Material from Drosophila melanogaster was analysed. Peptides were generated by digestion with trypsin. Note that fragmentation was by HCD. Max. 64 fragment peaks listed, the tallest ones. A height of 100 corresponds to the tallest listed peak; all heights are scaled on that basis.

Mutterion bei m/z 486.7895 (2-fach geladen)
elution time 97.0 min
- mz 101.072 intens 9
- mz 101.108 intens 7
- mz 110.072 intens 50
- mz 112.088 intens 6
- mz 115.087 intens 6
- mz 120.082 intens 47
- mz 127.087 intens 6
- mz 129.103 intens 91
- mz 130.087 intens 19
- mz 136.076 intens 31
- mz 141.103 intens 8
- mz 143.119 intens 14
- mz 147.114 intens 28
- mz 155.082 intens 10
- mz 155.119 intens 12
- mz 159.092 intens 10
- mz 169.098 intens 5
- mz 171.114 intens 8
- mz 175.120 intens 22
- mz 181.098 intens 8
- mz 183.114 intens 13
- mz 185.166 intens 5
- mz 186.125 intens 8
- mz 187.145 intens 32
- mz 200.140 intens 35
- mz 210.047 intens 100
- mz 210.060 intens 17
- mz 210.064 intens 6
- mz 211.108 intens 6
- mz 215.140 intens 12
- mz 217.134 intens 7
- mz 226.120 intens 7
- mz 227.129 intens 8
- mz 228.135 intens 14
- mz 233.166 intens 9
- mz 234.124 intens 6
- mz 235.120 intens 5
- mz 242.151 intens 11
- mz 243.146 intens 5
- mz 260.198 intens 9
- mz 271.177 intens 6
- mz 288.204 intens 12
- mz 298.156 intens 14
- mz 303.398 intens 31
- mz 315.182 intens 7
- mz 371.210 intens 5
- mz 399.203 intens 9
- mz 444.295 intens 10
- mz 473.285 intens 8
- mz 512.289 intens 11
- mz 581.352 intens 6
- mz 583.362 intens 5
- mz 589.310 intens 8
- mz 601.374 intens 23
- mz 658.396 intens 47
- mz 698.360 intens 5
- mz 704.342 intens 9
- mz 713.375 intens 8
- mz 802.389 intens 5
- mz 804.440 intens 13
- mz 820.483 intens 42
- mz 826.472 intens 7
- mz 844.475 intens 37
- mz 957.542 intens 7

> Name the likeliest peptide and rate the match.
KWGPPFLK
Match confidence: confident
Runners-up: n/a

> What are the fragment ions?
147.114 [y1], 260.198 [y2], 601.374 [y5], 658.396 [y6], 844.475 [y7], 315.182 [b2], 713.375 [b6], 826.472 [b7], 129.103 [y1-H2O], 130.087 [y1-NH3], 298.156 [b2-NH3], 101.108 [a1], 399.203 [int(GPPF)], 120.082 [F immonium], 159.092 [W immonium]

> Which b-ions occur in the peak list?
b2, b6 and b7.

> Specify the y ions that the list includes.
y1, y2, y5, y6 and y7.